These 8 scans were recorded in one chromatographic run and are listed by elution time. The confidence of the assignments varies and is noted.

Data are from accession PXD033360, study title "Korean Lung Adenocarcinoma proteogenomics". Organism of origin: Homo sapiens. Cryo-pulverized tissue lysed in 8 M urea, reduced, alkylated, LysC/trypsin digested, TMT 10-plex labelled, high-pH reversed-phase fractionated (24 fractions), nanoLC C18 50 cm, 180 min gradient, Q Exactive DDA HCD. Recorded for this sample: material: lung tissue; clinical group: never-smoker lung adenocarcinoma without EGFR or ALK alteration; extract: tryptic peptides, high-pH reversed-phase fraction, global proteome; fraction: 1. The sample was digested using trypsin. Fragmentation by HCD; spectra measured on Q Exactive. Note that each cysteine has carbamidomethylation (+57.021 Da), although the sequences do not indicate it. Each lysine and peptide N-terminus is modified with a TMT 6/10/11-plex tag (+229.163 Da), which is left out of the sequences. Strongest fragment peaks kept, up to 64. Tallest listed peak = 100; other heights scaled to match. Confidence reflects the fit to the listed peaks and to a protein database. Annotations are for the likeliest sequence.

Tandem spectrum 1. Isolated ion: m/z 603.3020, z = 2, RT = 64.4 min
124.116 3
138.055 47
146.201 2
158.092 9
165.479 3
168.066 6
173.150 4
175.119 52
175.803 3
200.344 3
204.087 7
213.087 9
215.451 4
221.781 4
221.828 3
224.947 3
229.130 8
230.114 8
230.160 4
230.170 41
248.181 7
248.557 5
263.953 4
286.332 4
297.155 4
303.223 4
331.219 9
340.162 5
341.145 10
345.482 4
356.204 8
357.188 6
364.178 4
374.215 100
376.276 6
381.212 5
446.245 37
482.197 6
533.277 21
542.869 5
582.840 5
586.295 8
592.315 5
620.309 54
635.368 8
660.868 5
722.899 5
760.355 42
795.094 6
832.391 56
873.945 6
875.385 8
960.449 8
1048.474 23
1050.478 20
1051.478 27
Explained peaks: 158.092 -> y_1-NH3 | 175.119 -> y_1 | 213.087 -> int. PN[Deamidated] | 229.130 -> y_2-NH3 | 230.170 -> cleaved tag | 303.223 -> a_1 | 331.219 -> b_1 | 341.145 -> int. PN[Deamidated]Q | 356.204 -> y_3-H2O | 357.188 -> y_3-NH3 | 374.215 -> y_3 | 446.245 -> b_2 | 533.277 -> b_3 | 586.295 -> y_5 | 592.315 -> a_4 | 620.309 -> b_4 | 760.355 -> y_7 | 832.391 -> b_6 | 875.385 -> y_8 | 960.449 -> b_7
Rank 1: TDSSPN[Deamidated]QAR
Probability: 99%
Formula: C45[13C]4H81N14[15N]O20; Calculated monoisotopic mass: 1204.5887 Da

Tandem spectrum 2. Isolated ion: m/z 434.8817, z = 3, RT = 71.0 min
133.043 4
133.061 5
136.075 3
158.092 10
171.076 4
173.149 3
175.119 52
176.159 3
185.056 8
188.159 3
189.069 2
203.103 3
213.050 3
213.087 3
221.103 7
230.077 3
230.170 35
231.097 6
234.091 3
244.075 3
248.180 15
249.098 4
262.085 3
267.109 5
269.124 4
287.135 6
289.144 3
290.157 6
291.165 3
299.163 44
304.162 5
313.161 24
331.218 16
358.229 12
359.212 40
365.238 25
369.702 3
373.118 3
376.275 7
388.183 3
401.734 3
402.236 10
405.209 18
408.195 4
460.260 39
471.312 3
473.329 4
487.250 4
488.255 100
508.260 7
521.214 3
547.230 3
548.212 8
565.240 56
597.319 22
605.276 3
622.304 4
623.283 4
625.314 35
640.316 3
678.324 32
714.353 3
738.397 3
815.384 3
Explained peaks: 133.043 -> imm(C(cam)) | 158.092 -> y_1-NH3 | 175.119 -> y_1 | 203.103 -> int. TQ[Deamidated]-CO | 213.087 -> int. TQ[Deamidated]-H2O | 230.170 -> cleaved tag | 231.097 -> int. TQ[Deamidated] | 234.091 -> int. CT-CO | 244.075 -> int. CT-H2O | 249.098 -> int. EH-H2O | 262.085 -> int. CT | 267.109 -> int. EH | 287.135 -> y_2-NH3 | 304.162 -> y_2 | 313.161 -> b_3^2 | 331.218 -> a_1 | 359.212 -> b_1 | 369.702 -> b_4^2 | 388.183 -> y_3-NH3 | 405.209 -> y_3 | 408.195 -> y_6^2 | 460.260 -> a_2 | 488.255 -> b_2 | 547.230 -> y_4-H2O | 548.212 -> y_4-NH3 | 565.240 -> y_4 | 597.319 -> a_3 | 625.314 -> b_3 | 678.324 -> y_5 | 738.397 -> b_4 | 815.384 -> y_6
Rank 1: EEHLCTQ[Deamidated]R
Probability: 99%
Formula: C50[13C]4H88N15[15N]O19S; Calculated monoisotopic mass: 1301.6237 Da

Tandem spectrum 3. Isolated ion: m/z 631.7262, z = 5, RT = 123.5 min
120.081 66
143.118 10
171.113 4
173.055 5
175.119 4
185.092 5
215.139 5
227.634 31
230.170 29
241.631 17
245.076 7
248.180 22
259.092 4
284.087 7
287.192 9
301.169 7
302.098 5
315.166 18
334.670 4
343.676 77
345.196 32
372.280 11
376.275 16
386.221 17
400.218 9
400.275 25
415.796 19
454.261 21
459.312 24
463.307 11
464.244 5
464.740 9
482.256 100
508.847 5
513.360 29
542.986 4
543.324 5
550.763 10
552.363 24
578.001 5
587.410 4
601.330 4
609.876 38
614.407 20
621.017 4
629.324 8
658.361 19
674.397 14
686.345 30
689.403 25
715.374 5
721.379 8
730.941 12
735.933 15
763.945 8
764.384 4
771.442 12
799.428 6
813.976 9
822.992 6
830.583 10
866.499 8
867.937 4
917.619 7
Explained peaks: 120.081 -> imm(F) | 143.118 -> int. GL-CO | 171.113 -> int. GL | 173.055 -> int. GD | 185.092 -> int. SP | 230.170 -> cleaved tag | 241.631 -> b_2^2 | 245.076 -> int. DE | 259.092 -> int. EE | 284.087 -> int. EGD-H2O | 302.098 -> int. EGD | 315.166 -> b_3^2 | 334.670 -> b_4-H2O^2 | 343.676 -> b_4^2 | 345.196 -> b_1 | 376.275 -> y_1 | 400.218 -> b_5^2 | 415.796 -> y_3^2 | 454.261 -> a_2 | 459.312 -> y_4^2 | 464.244 -> b_2-H2O | 464.740 -> b_6^2 | 482.256 -> b_2 | 508.847 -> y_5^2 | 550.763 -> b_8^2 | 552.363 -> y_6^2 | 601.330 -> a_3 | 609.876 -> y_7^2 | 629.324 -> b_3 | 674.397 -> y_8^2 | 686.345 -> b_4 | 730.941 -> y_9^2 | 799.428 -> b_5 | 830.583 -> y_3 | 917.619 -> y_4
Rank 1: DHFGLEGDEESTM[Oxidation]LEDSVSPKK picked at isotope +1
Probability: 99%
Formula: C127[13C]12H220N29[15N]3O48S; Calculated monoisotopic mass: 3152.5792 Da

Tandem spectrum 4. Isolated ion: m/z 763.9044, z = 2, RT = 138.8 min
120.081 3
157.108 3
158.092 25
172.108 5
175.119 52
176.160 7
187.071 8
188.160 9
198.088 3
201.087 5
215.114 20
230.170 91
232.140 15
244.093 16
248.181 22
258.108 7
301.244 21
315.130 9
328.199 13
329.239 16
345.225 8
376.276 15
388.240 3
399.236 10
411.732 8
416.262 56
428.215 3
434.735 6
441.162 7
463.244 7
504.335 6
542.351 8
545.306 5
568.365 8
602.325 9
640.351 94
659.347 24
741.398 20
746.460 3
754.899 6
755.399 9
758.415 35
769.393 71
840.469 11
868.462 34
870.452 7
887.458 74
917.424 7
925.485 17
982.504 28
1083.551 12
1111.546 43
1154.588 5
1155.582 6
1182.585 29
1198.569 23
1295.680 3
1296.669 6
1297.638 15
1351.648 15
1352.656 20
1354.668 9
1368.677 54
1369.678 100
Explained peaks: 157.108 -> y_1-H2O | 158.092 -> y_1-NH3 | 175.119 -> y_1 | 187.071 -> int. GE | 201.087 -> int. EA | 215.114 -> y_2-NH3 | 230.170 -> cleaved tag | 232.140 -> y_2 | 244.093 -> int. GGE | 258.108 -> int. GEA | 301.244 -> a_1 | 315.130 -> int. GGEA | 328.199 -> y_3-NH3 | 329.239 -> b_1 | 345.225 -> y_3 | 399.236 -> y_4-NH3 | 416.262 -> y_4 | 441.162 -> int. N[Ammonia-loss]VDE | 545.306 -> y_5 | 602.325 -> y_6 | 640.351 -> b_4 | 659.347 -> y_7 | 741.398 -> a_5 | 754.899 -> prec-H2O^2 | 755.399 -> prec-H2O^2 13C | 758.415 -> y_8 | 769.393 -> b_5 | 840.469 -> a_6 | 868.462 -> b_6 | 887.458 -> y_9 | 925.485 -> b_7 | 982.504 -> b_8 | 1083.551 -> y_11-H2O | 1111.546 -> b_9 | 1154.588 -> a_10 | 1155.582 -> a_10 13C | 1182.585 -> b_10 | 1198.569 -> y_12 | 1295.680 -> b_11
Rank 1: VN[Ammonia-loss]VDEVGGEALGR
Probability: 40%
Alternatives: something unlisted, probability 60%

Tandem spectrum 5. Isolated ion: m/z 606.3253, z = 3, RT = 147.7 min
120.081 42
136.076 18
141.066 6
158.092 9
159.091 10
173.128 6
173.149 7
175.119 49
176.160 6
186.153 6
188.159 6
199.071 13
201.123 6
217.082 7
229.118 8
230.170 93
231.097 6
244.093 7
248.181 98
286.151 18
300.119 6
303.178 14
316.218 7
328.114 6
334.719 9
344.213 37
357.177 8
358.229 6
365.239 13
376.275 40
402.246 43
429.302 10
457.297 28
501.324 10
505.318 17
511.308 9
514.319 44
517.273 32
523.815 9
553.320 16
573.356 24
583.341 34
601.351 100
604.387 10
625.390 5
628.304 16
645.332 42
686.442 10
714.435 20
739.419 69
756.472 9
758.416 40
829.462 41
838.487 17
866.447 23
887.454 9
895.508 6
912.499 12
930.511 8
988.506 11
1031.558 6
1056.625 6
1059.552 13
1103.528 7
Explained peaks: 158.092 -> y_1-NH3 | 173.128 -> int. SI-CO | 175.119 -> y_1 | 199.071 -> int. N[Deamidated]T-H2O | 201.123 -> int. SI | 217.082 -> int. N[Deamidated]T | 229.118 -> int. IN[Deamidated] | 230.170 -> cleaved tag | 231.097 -> int. TE | 244.093 -> int. QD | 286.151 -> y_2-NH3 | 303.178 -> y_2 | 316.218 -> a_1 | 344.213 -> b_1 | 357.177 -> int. LQD | 402.246 -> y_3 | 429.302 -> a_2 | 457.297 -> b_2 | 514.319 -> b_3 | 517.273 -> y_4 | 573.356 -> a_4 | 583.341 -> b_4-H2O | 601.351 -> b_4 | 628.304 -> y_5-NH3 | 645.332 -> y_5 | 686.442 -> a_5 | 714.435 -> b_5 | 758.416 -> y_6 | 829.462 -> b_6 | 887.454 -> y_7 | 912.499 -> b_7-H2O | 930.511 -> b_7 | 988.506 -> y_8 | 1031.558 -> a_8 | 1059.552 -> b_8 | 1103.528 -> y_9
Rank 1: NLGSIN[Deamidated]TELQDVQR
Probability: 99%
Formula: C73[13C]4H130N21[15N]O28; Calculated monoisotopic mass: 1815.9529 Da

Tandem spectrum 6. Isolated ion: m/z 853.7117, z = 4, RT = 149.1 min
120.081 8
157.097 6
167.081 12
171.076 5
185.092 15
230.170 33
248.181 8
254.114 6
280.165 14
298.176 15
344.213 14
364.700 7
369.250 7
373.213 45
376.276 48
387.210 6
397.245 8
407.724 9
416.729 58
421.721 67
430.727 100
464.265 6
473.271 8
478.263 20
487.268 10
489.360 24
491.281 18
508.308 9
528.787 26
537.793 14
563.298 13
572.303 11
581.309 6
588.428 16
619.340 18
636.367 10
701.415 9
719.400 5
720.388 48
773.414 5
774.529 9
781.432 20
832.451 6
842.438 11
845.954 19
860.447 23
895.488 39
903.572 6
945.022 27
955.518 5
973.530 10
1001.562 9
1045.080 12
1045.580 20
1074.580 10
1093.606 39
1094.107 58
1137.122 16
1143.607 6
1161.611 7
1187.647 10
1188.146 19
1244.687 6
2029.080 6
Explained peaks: 120.081 -> imm(F) | 230.170 -> cleaved tag | 280.165 -> int. PSL-H2O | 298.176 -> int. PSL | 344.213 -> b_1 | 376.276 -> y_1 | 397.245 -> int. PSLV | 473.271 -> b_2-H2O | 489.360 -> y_2 | 491.281 -> b_2 | 588.428 -> y_3 | 619.340 -> b_3 | 701.415 -> y_11^2 | 773.414 -> b_5-CH4SO | 774.529 -> y_5 | 781.432 -> y_12^2 | 845.954 -> y_13^2 | 860.447 -> b_6-CH4SO | 895.488 -> y_14^2 | 903.572 -> y_6 | 945.022 -> y_15^2 | 973.530 -> b_7-CH4SO | 1001.562 -> y_16^2 | 1045.080 -> y_17^2 | 1045.580 -> y_17^2 13C | 1074.580 -> b_8-CH4SO | 1093.606 -> y_18^2 | 1094.107 -> y_18^2 13C | 1137.122 -> y_19^2 | 1161.611 -> b_9-CH4SO | 1187.647 -> y_20^2 | 1188.146 -> y_20^2 13C
Rank 1: NFQM[Oxidation]ASITSPSLVVECGGERVESVVIK picked at isotope +1
Probability: 99%
Formula: C142[13C]8H250N36[15N]2O47S2; Calculated monoisotopic mass: 3409.7991 Da

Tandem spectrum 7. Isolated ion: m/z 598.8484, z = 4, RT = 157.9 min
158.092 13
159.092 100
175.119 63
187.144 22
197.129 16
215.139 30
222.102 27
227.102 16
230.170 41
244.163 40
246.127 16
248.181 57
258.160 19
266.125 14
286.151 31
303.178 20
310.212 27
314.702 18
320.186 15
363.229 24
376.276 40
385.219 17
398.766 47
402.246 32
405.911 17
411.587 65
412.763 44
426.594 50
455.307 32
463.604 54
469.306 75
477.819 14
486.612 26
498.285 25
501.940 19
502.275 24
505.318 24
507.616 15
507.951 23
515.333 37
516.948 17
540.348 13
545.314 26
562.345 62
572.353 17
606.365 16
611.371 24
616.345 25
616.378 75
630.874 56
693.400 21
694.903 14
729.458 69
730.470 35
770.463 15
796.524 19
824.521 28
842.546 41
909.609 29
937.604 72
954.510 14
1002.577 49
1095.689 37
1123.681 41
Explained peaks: 158.092 -> y_1-NH3 | 159.092 -> imm(W) | 175.119 -> y_1 | 187.144 -> int. LT-CO | 197.129 -> int. PV | 215.139 -> int. LT | 230.170 -> cleaved tag | 258.160 -> b_2^2 | 266.125 -> int. HQ | 286.151 -> y_2-NH3 | 303.178 -> y_2 | 310.212 -> int. LPV | 314.702 -> b_3^2 | 363.229 -> b_4^2 | 385.219 -> y_3-NH3 | 402.246 -> y_3 | 412.763 -> b_5^2 | 463.604 -> b_9^3 | 469.306 -> b_6^2 | 498.285 -> b_2-NH3 | 515.333 -> y_4 | 516.948 -> b_10^3 | 562.345 -> b_7^2 | 611.371 -> b_3-NH3 | 616.378 -> y_5 | 630.874 -> b_8^2 | 694.903 -> b_9^2 | 729.458 -> y_6 | 796.524 -> a_5 | 824.521 -> b_5 | 842.546 -> y_7 | 909.609 -> a_6 | 937.604 -> b_6 | 1002.577 -> y_8 | 1095.689 -> a_7 | 1123.681 -> b_7
Rank 1: RELPVLWHQCLLTLVQR picked at isotope +2
Probability: 99%
Formula: C106[13C]4H181N30[15N]O26S; Calculated monoisotopic mass: 2389.3619 Da

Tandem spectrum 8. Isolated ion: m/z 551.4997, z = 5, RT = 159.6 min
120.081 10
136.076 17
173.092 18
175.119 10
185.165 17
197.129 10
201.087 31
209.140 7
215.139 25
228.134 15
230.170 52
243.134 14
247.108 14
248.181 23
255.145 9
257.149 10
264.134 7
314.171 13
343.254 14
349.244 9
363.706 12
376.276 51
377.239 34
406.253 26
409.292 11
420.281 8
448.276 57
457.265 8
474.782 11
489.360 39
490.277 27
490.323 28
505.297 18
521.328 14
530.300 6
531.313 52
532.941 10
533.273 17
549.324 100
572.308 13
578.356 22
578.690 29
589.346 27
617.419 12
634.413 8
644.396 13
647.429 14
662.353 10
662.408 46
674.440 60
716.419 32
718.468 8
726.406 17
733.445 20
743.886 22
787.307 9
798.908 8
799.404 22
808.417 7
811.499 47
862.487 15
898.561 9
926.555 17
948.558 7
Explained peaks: 120.081 -> imm(F) | 136.076 -> imm(Y) | 173.092 -> int. AT | 197.129 -> int. TL-H2O | 201.087 -> int. AE | 215.139 -> int. TL | 228.134 -> int. VQ | 230.170 -> cleaved tag | 243.134 -> int. EL | 314.171 -> int. LAE | 349.244 -> a_1 | 376.276 -> y_1 | 377.239 -> b_1 | 406.253 -> y_5^2 | 420.281 -> a_2 | 448.276 -> b_2 | 474.782 -> y_6^2 | 489.360 -> y_2 | 521.328 -> a_3 | 530.300 -> y_7-H2O^2 | 531.313 -> b_3-H2O | 549.324 -> b_3 | 617.419 -> y_3 | 634.413 -> a_4 | 644.396 -> b_4-H2O | 662.408 -> b_4 | 674.440 -> y_4 | 733.445 -> b_5 | 811.499 -> y_5 | 862.487 -> b_6 | 948.558 -> y_6
Rank 1: FATLAELVQYYM[Oxidation]EHHGQLK picked at isotope +1
Probability: 98%
Formula: C121[13C]8H196N28[15N]2O34S; Calculated monoisotopic mass: 2751.4460 Da